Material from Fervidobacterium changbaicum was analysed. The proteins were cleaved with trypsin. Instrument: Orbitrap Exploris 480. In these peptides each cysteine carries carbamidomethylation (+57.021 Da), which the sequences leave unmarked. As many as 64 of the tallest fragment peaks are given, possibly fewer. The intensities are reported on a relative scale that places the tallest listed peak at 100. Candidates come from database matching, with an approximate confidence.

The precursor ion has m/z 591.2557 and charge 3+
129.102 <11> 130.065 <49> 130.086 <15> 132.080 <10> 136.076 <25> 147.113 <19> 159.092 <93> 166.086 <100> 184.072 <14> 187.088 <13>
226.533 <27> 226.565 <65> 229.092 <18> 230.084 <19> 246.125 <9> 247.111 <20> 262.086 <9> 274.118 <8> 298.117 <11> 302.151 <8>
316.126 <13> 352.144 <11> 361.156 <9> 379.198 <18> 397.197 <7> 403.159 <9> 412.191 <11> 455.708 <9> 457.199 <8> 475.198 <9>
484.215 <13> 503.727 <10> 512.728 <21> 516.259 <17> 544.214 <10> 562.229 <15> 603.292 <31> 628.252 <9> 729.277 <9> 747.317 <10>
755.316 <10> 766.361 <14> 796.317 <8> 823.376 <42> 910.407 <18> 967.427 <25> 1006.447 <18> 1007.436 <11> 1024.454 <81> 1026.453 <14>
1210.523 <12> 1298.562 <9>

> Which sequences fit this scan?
{"VM[+15.9949]NNSWGGSGYSHTMK": "firm"}

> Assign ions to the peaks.
129.102 -> y1-H2O, 130.086 -> y1-NH3, 136.076 -> imm. Y, 147.113 -> y1, 159.092 -> imm. W, 229.092 -> internal NN, 246.125 -> internal SW-CO, 247.111 -> b2, 262.086 -> internal M[+15.9949]N, 274.118 -> internal SW, 302.151 -> y5++, 316.126 -> internal NNS, 361.156 -> b3, 379.198 -> y3, 412.191 -> y7++, 455.708 -> y8++, 475.198 -> b4, 484.215 -> y9++, 503.727 -> y10-H2O++, 512.728 -> y10++, 516.259 -> y4, 544.214 -> b5-H2O, 562.229 -> b5, 603.292 -> y5, 766.361 -> y6, 823.376 -> y7, 910.407 -> y8, 967.427 -> y9, 1006.447 -> y10-H2O, 1007.436 -> y10-NH3, 1024.454 -> y10, 1210.523 -> y11

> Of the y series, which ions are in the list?
y1, y3, y4, y5, y6, y7, y8, y9, y10 and y11.

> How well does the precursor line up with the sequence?
The mass error is -0.1 ppm, as the calculated m/z is 591.2557.

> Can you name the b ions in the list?
b2, b3, b4 and b5.

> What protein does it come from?
Peptidase S8 (CBS1_04240, A0ABX5QRB4), residues 286 to 301.